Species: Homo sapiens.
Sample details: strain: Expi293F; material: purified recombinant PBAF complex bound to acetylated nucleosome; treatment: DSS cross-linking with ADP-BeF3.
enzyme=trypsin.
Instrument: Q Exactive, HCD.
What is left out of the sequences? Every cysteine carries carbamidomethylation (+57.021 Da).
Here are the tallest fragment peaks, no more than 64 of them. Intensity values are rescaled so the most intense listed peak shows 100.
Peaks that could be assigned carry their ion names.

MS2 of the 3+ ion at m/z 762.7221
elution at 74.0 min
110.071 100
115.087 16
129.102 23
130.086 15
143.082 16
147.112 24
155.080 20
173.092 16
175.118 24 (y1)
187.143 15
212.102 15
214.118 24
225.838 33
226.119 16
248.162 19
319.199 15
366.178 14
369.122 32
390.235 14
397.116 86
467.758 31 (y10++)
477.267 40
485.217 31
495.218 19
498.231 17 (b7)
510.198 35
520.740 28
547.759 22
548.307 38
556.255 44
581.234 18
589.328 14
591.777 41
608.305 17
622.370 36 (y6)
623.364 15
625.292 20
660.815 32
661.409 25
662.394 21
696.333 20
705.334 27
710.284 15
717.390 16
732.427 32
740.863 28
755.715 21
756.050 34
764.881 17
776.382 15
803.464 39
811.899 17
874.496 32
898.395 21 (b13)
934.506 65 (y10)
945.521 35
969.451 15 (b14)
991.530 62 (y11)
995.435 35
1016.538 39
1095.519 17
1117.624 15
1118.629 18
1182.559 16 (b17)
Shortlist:
1. APSGGAGASGGAGAAAALGPGGTPGPPVR, very likely
Explained intensity: 17%
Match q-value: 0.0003
From protein: SWI/SNF-related matrix-associated actin-dependent regulator of chromatin subfamily D member 1 (SMARCD1, Q96GM5)
Protein's organism: Homo sapiens
Observed mass: 2285.144 Da